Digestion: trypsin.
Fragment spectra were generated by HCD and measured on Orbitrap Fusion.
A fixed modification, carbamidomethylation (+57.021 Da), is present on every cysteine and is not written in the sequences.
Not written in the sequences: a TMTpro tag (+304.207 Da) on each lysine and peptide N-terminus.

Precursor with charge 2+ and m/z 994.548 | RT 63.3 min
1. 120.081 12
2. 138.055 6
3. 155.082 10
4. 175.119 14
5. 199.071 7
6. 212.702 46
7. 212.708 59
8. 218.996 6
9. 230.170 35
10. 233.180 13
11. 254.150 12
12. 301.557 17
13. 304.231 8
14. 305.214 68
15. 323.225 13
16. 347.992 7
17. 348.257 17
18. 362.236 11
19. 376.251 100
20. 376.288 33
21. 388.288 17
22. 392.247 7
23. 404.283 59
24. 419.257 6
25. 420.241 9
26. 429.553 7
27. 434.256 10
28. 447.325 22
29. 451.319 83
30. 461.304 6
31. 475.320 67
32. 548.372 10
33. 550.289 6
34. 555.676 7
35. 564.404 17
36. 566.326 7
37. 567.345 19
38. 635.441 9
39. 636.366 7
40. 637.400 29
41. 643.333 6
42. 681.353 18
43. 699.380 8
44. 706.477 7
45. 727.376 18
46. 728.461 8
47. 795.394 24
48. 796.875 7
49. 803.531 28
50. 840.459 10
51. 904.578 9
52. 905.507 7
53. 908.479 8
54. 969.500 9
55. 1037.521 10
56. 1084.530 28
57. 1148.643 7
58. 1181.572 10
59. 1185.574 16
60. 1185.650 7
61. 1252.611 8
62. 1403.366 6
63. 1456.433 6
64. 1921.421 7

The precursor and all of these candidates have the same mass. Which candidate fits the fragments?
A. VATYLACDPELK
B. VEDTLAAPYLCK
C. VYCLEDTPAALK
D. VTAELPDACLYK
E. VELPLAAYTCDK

C, VYCLEDTPAALK. Matches among the b and y ions: 4 for A, 2 for B, 14 for C, 2 for D and 2 for E.

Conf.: 90%
Labelled peaks:
y1: 451.32
whole tag: 305.21
b1: 404.28
a1: 376.29
b6: 1084.53
y5: 803.53
b2: 567.35
b3: 727.38
y2: 564.40
b7: 1185.57
b4: 840.46
y6: 904.58
y3: 635.44
b5: 969.50
a3: 699.38
y4: 706.48
y8: 1148.64